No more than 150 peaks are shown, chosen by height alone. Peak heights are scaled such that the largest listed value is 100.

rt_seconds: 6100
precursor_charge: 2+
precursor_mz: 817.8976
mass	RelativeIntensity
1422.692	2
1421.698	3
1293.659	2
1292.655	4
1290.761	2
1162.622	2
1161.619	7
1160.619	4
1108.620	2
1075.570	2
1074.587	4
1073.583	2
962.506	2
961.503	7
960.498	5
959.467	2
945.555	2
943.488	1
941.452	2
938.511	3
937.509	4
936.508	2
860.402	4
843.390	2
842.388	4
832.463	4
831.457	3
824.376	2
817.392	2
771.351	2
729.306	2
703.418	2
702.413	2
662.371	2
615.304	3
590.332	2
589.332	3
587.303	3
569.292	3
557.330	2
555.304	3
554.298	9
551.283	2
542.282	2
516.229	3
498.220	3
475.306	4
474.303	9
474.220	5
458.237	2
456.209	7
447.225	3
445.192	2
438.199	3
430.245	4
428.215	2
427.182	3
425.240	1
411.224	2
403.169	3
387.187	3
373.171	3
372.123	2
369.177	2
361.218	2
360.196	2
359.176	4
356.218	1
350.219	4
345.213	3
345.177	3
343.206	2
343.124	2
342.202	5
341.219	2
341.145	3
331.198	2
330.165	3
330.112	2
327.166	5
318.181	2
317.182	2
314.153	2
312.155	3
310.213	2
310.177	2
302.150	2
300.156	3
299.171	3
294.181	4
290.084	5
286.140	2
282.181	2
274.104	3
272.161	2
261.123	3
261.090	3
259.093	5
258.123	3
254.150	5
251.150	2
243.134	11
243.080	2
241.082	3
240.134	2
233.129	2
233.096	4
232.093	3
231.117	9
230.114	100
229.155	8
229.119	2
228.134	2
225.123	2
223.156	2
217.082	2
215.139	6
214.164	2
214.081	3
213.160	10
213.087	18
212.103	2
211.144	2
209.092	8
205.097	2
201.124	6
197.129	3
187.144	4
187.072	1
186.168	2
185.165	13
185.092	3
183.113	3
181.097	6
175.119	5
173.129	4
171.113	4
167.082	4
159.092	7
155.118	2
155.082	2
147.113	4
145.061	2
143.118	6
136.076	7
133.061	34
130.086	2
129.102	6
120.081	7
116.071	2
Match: SGSIELSDAVFGIEPN
Confidence: secure
Modified residues: none | Formula: C71H111N17O27 | Mass error: -1.8 ppm | Explained intensity: 40% | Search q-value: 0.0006 | Organism: Staphylococcus aureus | Cleavage: one end was not made by the enzyme | Residues the ladder does not order: S1-G2, S7-A9, F11-E14
What each peak is:
ion	m/z
y1	133.061
y2	230.114
b2	145.061
b3	232.093
b4	345.177
b5	474.220
b6	587.303
b9	860.402
b10	959.467
y2-H2O	212.103
y2-NH3	213.087
y3-H2O	341.145
b3-H2O	214.081
b4-H2O	327.166
b5-H2O	456.209
b6-H2O	569.292
b8-H2O	771.351
b9-H2O	842.388
b10-H2O	941.452
a4	317.182
internal-SDA	274.104
internal-DAV	286.140
internal-GIE	300.156
internal-SIE-H2O	312.155
internal-AVF	318.181
internal-SIE	330.165
internal-IEL	356.218
internal-SDAV	373.171
internal-GSIE	387.187
internal-ELSD	445.192
internal-FGIE	447.225
imm. F	120.081
y2 iso1	231.117
b9-H2O iso1	843.390

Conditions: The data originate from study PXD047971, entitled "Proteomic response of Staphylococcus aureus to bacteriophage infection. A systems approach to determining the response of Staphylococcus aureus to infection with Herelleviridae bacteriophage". The sample comes from Staphylococcus aureus. The proteins were cleaved with trypsin. For these measurements the instrument was Q Exactive HF.